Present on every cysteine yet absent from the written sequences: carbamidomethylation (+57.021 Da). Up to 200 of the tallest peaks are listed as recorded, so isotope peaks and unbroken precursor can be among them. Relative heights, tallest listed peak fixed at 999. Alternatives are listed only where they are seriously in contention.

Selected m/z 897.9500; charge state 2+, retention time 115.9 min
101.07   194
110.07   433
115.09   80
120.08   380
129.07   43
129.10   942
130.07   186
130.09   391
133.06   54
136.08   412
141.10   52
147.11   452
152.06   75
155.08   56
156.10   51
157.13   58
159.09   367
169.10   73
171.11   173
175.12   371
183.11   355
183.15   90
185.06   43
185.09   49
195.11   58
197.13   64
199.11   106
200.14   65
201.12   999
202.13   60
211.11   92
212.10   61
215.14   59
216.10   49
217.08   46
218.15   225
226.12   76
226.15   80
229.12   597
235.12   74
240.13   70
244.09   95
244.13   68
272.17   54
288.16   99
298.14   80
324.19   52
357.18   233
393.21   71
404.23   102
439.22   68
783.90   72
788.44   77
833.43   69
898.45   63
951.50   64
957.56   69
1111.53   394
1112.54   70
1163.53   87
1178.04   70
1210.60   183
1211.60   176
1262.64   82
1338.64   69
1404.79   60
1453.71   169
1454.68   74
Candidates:
1. EVLDQVCYRVEWAK - very strong
PTMs: only the fixed ones
Formula: C80H123N21O24S
Bond coverage: 12 of 13
From protein: Splicing factor 3A subunit 1 (SF3A1, Q15459)
Taxon: Homo sapiens
Observed mass: 1793.885 Da
Peak labels: imm(Q) (101.07) | y1-H2O (129.10) | y1-NH3 (130.09) | imm(Y) (136.08) | y1 (147.11) | imm(W) (159.09) | y2-H2O (200.14) | a2 (201.12) | a2 isotope (202.13) | b2-H2O (211.11) | int. DQ-CO (216.10) | y2 (218.15) | b2 (229.12) | int. DQ (244.09) | b3-H2O (324.19) | int. LDQ (357.18) | y3 (404.23) | b4-H2O (439.22) | y12++ (783.90) | y6 (788.44) | y13++ (833.43) | y7 (951.50) | y8 (1111.53) | y8 isotope (1112.54) | b9 (1163.53) | y9 (1210.60) | y9 isotope (1211.60) | b10 (1262.64) | y11 (1453.71)

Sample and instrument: The origin of the sample is Homo sapiens. Conditions of this sample: material: primary fibroblasts; treatment: untreated control; extract: nuclear protein fraction; method: LC-MS/MS Q Exactive, data-dependent, label-free. The proteins were cleaved with trypsin. Tandem mass spectra were obtained by HCD.